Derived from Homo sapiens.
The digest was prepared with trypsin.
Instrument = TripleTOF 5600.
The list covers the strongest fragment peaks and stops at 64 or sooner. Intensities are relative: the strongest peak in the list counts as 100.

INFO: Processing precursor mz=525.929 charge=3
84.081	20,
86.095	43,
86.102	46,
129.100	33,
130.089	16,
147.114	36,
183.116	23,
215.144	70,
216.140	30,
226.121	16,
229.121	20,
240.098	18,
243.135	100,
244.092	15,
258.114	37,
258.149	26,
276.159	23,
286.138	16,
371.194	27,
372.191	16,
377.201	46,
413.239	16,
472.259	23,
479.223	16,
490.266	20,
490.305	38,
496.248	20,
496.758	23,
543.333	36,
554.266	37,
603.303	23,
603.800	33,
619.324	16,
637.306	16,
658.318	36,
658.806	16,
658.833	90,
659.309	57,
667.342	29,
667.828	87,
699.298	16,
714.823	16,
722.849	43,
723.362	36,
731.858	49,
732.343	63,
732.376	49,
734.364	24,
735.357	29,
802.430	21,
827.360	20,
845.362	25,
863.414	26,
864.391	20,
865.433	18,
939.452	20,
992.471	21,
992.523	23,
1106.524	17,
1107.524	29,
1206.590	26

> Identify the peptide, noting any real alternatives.
IEQVDKEDEITEK, confident, 99%

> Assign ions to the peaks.
147.114 y1, 276.159 y2, 377.201 y3, 619.324 y5, 734.364 y6, 863.414 y7, 496.248 y8 2+, 1106.524 y9, 603.303 y10 2+, 667.342 y11 2+, 731.858 y12 2+, 243.135 b2, 371.194 b3, 479.223 b8 2+, 130.089 y1-NH3, 258.149 y2-H2O, 658.318 y11-H2O 2+, 658.806 y11-NH3 2+, 722.849 y12-H2O 2+, 939.452 b8-H2O, 215.144 a2, 84.081 imm(K-NH3), 86.095 imm(L/I), 603.800 y10 2+ isotope

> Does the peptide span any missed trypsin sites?
Cleavage was missed after K6, for a total of 1.

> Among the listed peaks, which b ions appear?
b2, b3 and b8.